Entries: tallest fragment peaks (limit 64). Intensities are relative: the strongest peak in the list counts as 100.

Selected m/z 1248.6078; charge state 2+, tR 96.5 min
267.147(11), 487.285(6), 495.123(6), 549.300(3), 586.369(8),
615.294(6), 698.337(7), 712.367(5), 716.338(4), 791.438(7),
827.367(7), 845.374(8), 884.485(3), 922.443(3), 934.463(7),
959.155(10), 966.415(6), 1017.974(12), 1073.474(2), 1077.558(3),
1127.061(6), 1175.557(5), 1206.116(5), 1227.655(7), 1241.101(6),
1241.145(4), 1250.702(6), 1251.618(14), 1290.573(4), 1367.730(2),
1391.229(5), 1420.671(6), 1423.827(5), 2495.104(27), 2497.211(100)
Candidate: VTADEVTENNSFLDAVLETAVMK, 0.90
Mods: none; Chemical formula: C107H174N26O40S; Monoisotopic mass: 2495.2101 Da; Precursor error: -3.6 ppm; Matched intensity: 18%; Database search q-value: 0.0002; From protein: Uridylate-specific endoribonuclease (endouc, A0A8C1X8R2); Location: 113-135; Observed mass: 2495.201 Da; Stretches of unproven order: V1-V6, S11-L13, D14-V16, L17-E18, T19-K23
Fragment assignments:
267.147(11) "unassigned", 487.285(6) "unassigned", 495.123(6) "unassigned", 549.300(3) "y5", 586.369(8) "unassigned",
615.294(6) "b6", 698.337(7) "b7-H2O", 712.367(5) "y13^2", 716.338(4) "b7", 791.438(7) "y7",
827.367(7) "b8-H2O", 845.374(8) "b8", 884.485(3) "unassigned", 922.443(3) "unassigned", 934.463(7) "unassigned",
959.155(10) "unassigned", 966.415(6) "unassigned", 1017.974(12) "unassigned", 1073.474(2) "b10", 1077.558(3) "unassigned",
1127.061(6) "unassigned", 1175.557(5) "unassigned", 1206.116(5) "unassigned", 1227.655(7) "unassigned", 1241.101(6) "unassigned",
1241.145(4) "unassigned", 1250.702(6) "unassigned", 1251.618(14) "unassigned", 1290.573(4) "b12-NH3", 1367.730(2) "unassigned",
1391.229(5) "unassigned", 1420.671(6) "b13", 1423.827(5) "unassigned", 2495.104(27) "unassigned", 2497.211(100) "unassigned"

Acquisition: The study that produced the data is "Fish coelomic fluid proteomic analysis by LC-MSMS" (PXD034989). Protease for the digest: trypsin. Mass spectrometer: timsTOF Pro.